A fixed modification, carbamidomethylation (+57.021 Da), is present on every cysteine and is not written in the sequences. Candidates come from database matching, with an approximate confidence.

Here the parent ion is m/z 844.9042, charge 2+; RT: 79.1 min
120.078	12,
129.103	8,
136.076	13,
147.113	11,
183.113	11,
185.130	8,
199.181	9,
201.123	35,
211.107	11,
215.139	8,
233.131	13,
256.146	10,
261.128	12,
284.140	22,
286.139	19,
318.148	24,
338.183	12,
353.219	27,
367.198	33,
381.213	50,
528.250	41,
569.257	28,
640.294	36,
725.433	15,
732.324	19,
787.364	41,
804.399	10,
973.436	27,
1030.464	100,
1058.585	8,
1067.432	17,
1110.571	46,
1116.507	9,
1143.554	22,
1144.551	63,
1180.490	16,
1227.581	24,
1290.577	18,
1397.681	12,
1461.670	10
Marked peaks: 147.113 y1 +K, 367.198 y3 +GY, 569.257 y5 +SD, 640.294 y6 +A, 787.364 y7 +F, 973.436 y8 +W, 1030.464 y9 +G, 1143.554 y10 +I, 1290.577 y11 +M[Oxidation], 286.139 b3 +EVG, 129.103 y1-18, 211.107 b2-18, 381.213 b4-18, 528.250 b5-18, 201.123 a2, 233.131 internal LM[Oxidation]-28, 261.128 internal LM[Oxidation], 318.148 internal GLM[Oxidation], 136.076 imm. Y
Best hit: EVGLM[Oxidation]IGWFASDGYK, 0.99
PTMs: oxidation on M5; Chemical formula: C78H113N17O23S; Precursor error: +1.3 ppm; Intensity explained: 59%; From protein: NmrA-like domain-containing protein (SMACR_07756, A0A8S8ZQV8); Location: 283-297; Species: Sordaria macrospora

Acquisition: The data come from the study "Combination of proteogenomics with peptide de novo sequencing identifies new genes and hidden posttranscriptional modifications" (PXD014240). The sample analysed here came from Sordaria macrospora. Sample conditions: strain: R19027 (wild type); genotype: wild type; genome: PRJNA391581; material: mycelium; time: 7 days; medium: BMM liquid medium; method: trypsin digestion, pH 8. Enzyme: trypsin.